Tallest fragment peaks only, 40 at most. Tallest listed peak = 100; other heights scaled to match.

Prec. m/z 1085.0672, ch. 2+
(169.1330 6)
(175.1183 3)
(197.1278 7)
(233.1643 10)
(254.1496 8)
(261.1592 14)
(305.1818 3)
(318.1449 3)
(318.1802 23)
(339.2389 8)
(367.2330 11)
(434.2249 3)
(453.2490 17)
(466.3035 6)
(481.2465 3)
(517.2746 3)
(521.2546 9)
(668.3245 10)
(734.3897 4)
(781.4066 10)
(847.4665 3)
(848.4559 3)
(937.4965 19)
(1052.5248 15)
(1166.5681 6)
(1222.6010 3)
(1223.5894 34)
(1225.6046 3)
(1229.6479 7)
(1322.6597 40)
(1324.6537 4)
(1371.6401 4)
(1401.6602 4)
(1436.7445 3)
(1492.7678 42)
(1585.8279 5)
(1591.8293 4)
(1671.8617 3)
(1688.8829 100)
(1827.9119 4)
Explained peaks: [(169.13, "PV-CO internal"), (197.13, "PV internal"), (233.16, "a2"), (254.15, "PVG internal"), (261.16, "b2"), (305.18, "y3"), (318.14, "GYP internal"), (318.18, "b3"), (367.23, "PVGI internal"), (434.22, "y4"), (453.25, "a4"), (466.30, "PVGIV internal"), (481.25, "b4"), (521.25, "y5"), (668.32, "y6"), (734.39, "b7"), (781.41, "y7"), (847.47, "b8"), (937.50, "y9"), (1052.52, "y10"), (1166.57, "y11"), (1223.59, "y12"), (1322.66, "y13"), (1492.77, "y15"), (1591.83, "y16"), (1671.86, "y17-NH3"), (1688.88, "y17")]
Proposed sequence: IFGYPVGIVGNN[+0.9840]GVLFSESAK
Conf.: 0.99
Modifications: deamidation on N12 | Molecular formula: C101H153N23O30 | Share of listed intensity explained: 89% | Backbone bonds with an ion: 16 of 20 | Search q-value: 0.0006 | Taxon: Homo sapiens | Residues the ladder does not order: I1-F2, G13-V14, S19-K21

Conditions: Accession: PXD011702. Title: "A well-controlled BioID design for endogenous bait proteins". The analysed material came from Homo sapiens. Conditions of this sample: strain: HCT116; material: cells; treatment: doxorubicin and biotin; dose: doxorubicin 1 µM; biotin 50 µM; time: 24 h; medium: McCoy's 5A with dialyzed FBS; extract: streptavidin enrichment of biotinylated proteins. Digestion was done with trypsin. Which instrument? Q Exactive. Peaks come from MaxQuant's processed lists, in which most multiply charged fragments are given as 1+.